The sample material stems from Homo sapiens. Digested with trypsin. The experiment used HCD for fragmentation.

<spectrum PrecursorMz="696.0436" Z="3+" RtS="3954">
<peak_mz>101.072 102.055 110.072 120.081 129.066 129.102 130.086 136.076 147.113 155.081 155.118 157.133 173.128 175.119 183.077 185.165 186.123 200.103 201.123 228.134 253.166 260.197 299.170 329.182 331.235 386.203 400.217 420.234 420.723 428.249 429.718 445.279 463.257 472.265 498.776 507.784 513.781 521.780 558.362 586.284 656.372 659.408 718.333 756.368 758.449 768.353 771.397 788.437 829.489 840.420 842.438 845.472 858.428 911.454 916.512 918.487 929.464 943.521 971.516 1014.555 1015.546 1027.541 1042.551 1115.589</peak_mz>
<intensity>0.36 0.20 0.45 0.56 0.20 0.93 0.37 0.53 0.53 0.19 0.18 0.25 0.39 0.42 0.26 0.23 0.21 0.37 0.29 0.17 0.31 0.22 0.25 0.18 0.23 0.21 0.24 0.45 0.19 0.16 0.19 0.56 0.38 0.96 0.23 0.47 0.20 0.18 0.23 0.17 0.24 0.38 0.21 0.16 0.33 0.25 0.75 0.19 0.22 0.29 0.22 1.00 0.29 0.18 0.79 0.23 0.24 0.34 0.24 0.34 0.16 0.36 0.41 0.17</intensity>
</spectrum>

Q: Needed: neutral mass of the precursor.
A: Neutral mass: 2085.109 Da; formula: (m/z − 1.00728) × 3.

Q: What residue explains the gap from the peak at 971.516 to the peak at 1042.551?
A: Gap of 71.035 observed, consistent with residue mass 71.037 for alanine (A).

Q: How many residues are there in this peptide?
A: 19 amino acid residues.

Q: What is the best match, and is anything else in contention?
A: LREKEDSLAQAGETINALK
Posterior probability: 0.99
Not ruled out: none

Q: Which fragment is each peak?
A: imm Q at 101.07, imm E at 102.06, int(AG) at 129.07, y1-18 at 129.10, y1-17 at 130.09, y1 at 147.11, int(SL-28) at 173.13, int(AQ) at 200.10, int(SL) at 201.12, int(IN) at 228.13, b2-17 at 253.17, y2 at 260.20, int(INA) at 299.17, int(TIN) at 329.18, y3 at 331.24, b6^2 at 386.20, int(SLAQ) at 400.22, y4-17 at 428.25, b7^2 at 429.72, y4 at 445.28, y10-18^2 at 513.78, b9^2 at 521.78, y5 at 558.36, b5 at 656.37, y6 at 659.41, b14-17^2 at 756.37, b6 at 771.40, b7-18 at 840.42, y8 at 845.47, b7 at 858.43, y9 at 916.51, a8 at 943.52, b8 at 971.52, a9 at 1014.56, y10-17 at 1027.54, b9 at 1042.55